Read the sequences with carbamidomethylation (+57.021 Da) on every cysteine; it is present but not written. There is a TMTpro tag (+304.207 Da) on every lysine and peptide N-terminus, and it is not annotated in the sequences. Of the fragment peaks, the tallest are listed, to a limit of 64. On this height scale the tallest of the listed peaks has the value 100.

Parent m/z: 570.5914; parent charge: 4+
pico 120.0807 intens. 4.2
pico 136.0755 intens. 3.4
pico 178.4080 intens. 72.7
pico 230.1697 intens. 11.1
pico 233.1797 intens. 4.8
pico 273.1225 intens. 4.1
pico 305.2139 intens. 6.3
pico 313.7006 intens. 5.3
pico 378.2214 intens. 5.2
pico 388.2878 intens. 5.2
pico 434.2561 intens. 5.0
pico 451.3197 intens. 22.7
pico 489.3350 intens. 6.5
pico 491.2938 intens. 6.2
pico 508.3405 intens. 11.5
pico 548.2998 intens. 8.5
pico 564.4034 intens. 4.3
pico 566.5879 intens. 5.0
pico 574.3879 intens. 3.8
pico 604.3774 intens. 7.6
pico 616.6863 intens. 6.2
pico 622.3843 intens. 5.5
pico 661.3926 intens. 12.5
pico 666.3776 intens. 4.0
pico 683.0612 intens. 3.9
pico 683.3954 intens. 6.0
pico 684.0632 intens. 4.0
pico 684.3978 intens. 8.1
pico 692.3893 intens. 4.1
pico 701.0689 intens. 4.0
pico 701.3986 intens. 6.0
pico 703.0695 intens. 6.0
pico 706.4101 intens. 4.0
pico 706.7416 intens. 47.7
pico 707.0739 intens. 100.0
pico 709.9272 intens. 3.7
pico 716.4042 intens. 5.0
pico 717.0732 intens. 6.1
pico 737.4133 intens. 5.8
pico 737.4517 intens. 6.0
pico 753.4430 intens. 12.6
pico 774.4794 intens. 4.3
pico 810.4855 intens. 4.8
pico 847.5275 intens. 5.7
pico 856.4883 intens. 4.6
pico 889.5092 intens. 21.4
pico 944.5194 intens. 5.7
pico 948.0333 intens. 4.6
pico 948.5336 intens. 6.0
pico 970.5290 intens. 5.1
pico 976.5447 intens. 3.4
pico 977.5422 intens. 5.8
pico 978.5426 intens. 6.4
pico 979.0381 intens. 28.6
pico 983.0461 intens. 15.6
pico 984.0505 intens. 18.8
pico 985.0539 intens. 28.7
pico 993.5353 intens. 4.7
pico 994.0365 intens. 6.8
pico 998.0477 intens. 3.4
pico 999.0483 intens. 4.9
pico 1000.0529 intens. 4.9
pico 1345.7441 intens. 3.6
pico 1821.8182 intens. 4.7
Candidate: ENLISALEEAKK + a sodium ion in place of a proton (+21.982 Da) (site open) (prob. 0.40); else anything else (prob. 0.60)
What each peak is: 305.2139: whole tag, 434.2561: b1, 451.3197: y1, 548.2998: b2, 709.9272: y7++, 753.4430: y8++

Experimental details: Species sampled: Homo sapiens. Protease for the digest: trypsin. Data were collected with HCD fragmentation on Orbitrap Fusion Lumos.